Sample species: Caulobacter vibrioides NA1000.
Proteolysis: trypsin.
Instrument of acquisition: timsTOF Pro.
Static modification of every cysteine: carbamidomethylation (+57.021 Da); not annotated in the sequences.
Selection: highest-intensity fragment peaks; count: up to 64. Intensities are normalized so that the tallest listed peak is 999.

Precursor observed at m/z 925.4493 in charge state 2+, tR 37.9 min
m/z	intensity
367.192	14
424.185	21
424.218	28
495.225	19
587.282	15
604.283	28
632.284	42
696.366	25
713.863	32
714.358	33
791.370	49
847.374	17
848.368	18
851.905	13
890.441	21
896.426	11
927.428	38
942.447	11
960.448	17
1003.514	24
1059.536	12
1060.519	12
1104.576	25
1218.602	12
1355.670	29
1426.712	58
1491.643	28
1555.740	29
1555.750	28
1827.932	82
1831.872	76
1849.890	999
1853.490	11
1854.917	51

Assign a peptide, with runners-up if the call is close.
#1 FFEAHNTLVGFYGYGK | 99%

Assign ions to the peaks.
367.192 (y(3) +YGK), 424.218 (y(4) +G), 587.282 (y(5) +Y), 791.370 (y(7) +GF), 890.441 (y(8) +V), 1003.514 (y(9) +L), 1104.576 (y(10) +T), 1218.602 (y(11) +N), 1355.670 (y(12) +H), 1426.712 (y(13) +A), 713.863 (y(13)++), 1555.750 (y(14) +E), 851.905 (y(15)++ +F), 424.185 (b(3) +FFE), 495.225 (b(4) +A), 632.284 (b(5) +H), 847.374 (b(7) +NT), 960.448 (b(8) +L), 1059.536 (b(9) +V), 942.447 (b(8)-H2O), 604.283 (a(5)), 1849.890 (parent), 714.358 (y(13)++ 13C)

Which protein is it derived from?
TonB-dependent receptor (CCNA_03227, A0A0H3CB54), residues 473 to 488.

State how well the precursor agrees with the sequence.
The error is +0.3 ppm relative to the theoretical m/z of 925.4490.

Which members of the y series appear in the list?
y3, y4, y5, y7, y8, y9, y10, y11, y12, y13, y14 and y15.